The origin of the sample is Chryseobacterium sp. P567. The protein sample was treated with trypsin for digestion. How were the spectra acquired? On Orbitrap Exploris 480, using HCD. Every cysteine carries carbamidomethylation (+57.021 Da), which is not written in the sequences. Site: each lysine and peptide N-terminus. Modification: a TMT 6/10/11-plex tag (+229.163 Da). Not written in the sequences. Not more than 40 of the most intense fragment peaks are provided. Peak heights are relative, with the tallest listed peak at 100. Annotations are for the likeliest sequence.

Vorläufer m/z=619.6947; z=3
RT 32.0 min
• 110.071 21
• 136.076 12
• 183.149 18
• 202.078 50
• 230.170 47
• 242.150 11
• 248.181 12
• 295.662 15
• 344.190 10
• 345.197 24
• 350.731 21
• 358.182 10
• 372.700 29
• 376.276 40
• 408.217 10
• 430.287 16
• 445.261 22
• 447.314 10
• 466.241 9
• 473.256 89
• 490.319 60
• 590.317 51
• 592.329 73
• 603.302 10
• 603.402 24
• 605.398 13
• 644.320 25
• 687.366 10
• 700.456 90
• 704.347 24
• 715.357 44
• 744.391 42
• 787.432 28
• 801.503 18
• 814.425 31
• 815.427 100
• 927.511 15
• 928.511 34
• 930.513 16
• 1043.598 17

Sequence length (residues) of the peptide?
It contains 13 residues.

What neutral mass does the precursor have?
1856.062 Da, from (m/z − 1.00728) × 3.

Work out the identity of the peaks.
815.43 -> b6, 700.46 -> y4, 490.32 -> y2, 590.32 -> b3, 230.17 -> intact tag, 744.39 -> b5, 376.28 -> y1, 928.51 -> b7, 787.43 -> a6, 603.40 -> y3, 350.73 -> y4^2, 801.50 -> y5, 430.29 -> b2, 242.15 -> internal-IQ, 687.37 -> b4

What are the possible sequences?
SICPGAIQTPINK [99%]

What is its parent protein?
Glucose 1-dehydrogenase (EG352_19560, A0AAD0YZA2, Chryseobacterium indologenes), residues 194 to 206; it is shared, with other genes numbering 3.

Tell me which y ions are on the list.
y1, y2, y3, y4 and y5.

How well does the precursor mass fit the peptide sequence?
Using the theoretical m/z of 619.6938, one obtains an error of +1.5 ppm.